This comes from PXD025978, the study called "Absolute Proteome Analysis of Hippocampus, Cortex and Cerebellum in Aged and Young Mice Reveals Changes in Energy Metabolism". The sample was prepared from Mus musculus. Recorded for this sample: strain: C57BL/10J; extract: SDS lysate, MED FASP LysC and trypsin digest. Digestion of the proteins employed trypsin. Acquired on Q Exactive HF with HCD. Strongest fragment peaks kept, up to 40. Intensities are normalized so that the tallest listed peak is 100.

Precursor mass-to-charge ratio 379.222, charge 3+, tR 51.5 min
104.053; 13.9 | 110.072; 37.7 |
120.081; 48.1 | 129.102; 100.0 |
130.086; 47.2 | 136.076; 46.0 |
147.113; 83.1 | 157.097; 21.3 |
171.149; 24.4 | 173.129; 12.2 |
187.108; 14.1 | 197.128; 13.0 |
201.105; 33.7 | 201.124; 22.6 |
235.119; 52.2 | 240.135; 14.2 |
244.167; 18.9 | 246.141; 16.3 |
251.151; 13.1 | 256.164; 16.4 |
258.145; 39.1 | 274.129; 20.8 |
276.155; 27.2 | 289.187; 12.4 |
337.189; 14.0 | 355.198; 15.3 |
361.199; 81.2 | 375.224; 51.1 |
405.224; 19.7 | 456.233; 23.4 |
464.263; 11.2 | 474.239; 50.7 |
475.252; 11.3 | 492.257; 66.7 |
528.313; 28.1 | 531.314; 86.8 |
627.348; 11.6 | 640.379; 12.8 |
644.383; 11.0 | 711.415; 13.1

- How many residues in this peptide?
  The peptide is 11 residues long.

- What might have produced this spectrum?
  HPGLSIGVVEK
Certainty: 0.99

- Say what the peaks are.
  m/z 129.102: y1-H2O
m/z 531.314: y5
m/z 147.113: y1
m/z 492.257: b5
m/z 235.119: b2
m/z 375.224: y3
m/z 130.086: y1-NH3
m/z 258.145: y2-H2O
m/z 110.072: immonium H
m/z 276.155: y2
m/z 201.124: int LS
m/z 157.097: int GV
m/z 274.129: b3-H2O
m/z 405.224: b4
m/z 256.164: int GVV
m/z 355.198: int PGLS
m/z 173.129: int LS-CO
m/z 464.263: a5

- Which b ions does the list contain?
  b2, b4 and b5.

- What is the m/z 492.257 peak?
  You are looking at b5 at m/z 492.257, which corresponds to the first 5 residues (HPGLS), charge 1+.

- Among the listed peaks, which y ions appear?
  y1, y2, y3 and y5.

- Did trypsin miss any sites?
  No missed sites.